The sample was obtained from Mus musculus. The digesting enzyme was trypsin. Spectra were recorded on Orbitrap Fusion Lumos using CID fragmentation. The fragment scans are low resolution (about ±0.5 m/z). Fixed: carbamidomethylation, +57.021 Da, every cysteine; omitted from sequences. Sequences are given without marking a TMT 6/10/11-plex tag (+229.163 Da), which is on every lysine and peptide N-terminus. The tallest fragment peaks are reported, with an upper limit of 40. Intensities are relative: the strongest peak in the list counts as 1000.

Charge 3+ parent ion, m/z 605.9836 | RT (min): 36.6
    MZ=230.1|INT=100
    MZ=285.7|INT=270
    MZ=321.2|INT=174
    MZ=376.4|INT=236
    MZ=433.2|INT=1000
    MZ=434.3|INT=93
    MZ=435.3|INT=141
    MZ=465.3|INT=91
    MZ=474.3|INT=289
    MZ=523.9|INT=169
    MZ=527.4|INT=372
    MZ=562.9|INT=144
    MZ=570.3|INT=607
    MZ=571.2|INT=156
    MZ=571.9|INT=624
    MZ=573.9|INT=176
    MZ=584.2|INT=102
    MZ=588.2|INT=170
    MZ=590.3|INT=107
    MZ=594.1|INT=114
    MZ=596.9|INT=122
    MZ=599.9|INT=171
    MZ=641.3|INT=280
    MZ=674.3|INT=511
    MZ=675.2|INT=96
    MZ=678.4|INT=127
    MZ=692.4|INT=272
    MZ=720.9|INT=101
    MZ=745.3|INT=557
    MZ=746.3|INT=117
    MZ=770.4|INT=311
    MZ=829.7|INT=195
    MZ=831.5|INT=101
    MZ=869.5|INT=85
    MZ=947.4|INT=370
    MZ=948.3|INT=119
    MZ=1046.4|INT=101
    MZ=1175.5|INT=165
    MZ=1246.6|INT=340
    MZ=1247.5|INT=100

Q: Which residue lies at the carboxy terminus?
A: Residue: lysine (K).

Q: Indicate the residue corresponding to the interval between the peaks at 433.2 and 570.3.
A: Here the gap is 137.1, a match for histidine (H) with its residue mass of 137.1.

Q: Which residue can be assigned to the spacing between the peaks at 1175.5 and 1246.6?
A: Subtraction gives 71.1, which matches the residue mass of alanine (A) (71.0).

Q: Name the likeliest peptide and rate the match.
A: ASNGDAW[Oxidation]VEAHGK
Probability correct: 0.90
Could also be: -

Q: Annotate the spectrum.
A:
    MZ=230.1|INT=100 ?
    MZ=285.7|INT=270 y3^2
    MZ=321.2|INT=174 y4^2
    MZ=376.4|INT=236 y1
    MZ=433.2|INT=1000 y2
    MZ=434.3|INT=93 y2 M+1
    MZ=435.3|INT=141 y6^2
    MZ=465.3|INT=91 b7-H2O^2
    MZ=474.3|INT=289 b7^2 or a3
    MZ=523.9|INT=169 b8^2
    MZ=527.4|INT=372 y7-H2O^2
    MZ=562.9|INT=144 y8-H2O^2
    MZ=570.3|INT=607 y3
    MZ=571.2|INT=156 y3 M+1
    MZ=571.9|INT=624 y8^2
    MZ=573.9|INT=176 ?
    MZ=584.2|INT=102 ?
    MZ=588.2|INT=170 b9^2
    MZ=590.3|INT=107 ?
    MZ=594.1|INT=114 ?
    MZ=596.9|INT=122 ?
    MZ=599.9|INT=171 ?
    MZ=641.3|INT=280 y4
    MZ=674.3|INT=511 b5
    MZ=675.2|INT=96 b5 M+1
    MZ=678.4|INT=127 ?
    MZ=692.4|INT=272 b11^2
    MZ=720.9|INT=101 b12^2
    MZ=745.3|INT=557 b6
    MZ=746.3|INT=117 b6 M+1
    MZ=770.4|INT=311 y5
    MZ=829.7|INT=195 ?
    MZ=831.5|INT=101 ?
    MZ=869.5|INT=85 y6
    MZ=947.4|INT=370 b7
    MZ=948.3|INT=119 b7 M+1
    MZ=1046.4|INT=101 b8
    MZ=1175.5|INT=165 b9
    MZ=1246.6|INT=340 b10
    MZ=1247.5|INT=100 b10 M+1

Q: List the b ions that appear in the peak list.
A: b5, b6, b7, b8, b9, b10, b11 and b12.

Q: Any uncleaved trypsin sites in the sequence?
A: None present.